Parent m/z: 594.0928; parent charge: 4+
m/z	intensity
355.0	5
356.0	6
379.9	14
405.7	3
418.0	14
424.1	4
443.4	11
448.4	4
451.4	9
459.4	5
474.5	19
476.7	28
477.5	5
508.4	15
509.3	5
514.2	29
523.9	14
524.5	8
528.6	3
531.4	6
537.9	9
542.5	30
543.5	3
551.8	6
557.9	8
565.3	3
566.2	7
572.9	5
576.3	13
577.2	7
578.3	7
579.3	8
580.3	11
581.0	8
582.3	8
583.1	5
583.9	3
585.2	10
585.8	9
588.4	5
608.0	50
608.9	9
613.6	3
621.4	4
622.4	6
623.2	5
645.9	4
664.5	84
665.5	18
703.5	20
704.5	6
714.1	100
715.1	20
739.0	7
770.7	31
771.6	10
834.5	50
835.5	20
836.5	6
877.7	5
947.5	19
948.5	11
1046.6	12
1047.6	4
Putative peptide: (+304.21)-LLGN(+0.98)MIVIMMGHHLGK(+304.21)
How sure: 0.98
Theoretical neutral mass: 2372.3392 Da
Share of listed intensity explained: 68%
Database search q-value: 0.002
Precursor neutral mass: 2372.342 Da
Order not shown by the fragments: L1-L2, M10-H12
Peak identities:
ion	m/z
y1	451.4
y2	508.4
y3	621.4
y4^2+	379.9
y7^2+	542.5
y8^2+	608.0
y9^2+	664.5
y9^3+	443.4
y10^2+	714.1
y11^2+	770.7
y11^3+	514.2
y12^3+	557.9
b2	531.4
b3	588.4
b4	703.5
b5	834.5
b6	947.5
b7	1046.6
b8^2+	580.3
b9^2+	645.9
b13^3+	585.2
y10^3+ or y6^2+	476.7
y2 isotope	509.3
b4 isotope	704.5
b5 isotope	835.5
b6 isotope	948.5
b7 isotope	1047.6

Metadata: The sample analysed here came from Rattus norvegicus. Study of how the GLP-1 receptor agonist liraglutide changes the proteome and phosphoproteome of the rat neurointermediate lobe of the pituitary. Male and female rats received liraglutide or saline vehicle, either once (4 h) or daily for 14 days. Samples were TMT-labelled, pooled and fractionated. Sample conditions: material: neurointermediate lobe of pituitary; strain: Sprague Dawley; fraction: 10. The protease used was trypsin. Measured on Orbitrap Fusion Lumos (CID). Fragment tolerance: 0.5 m/z.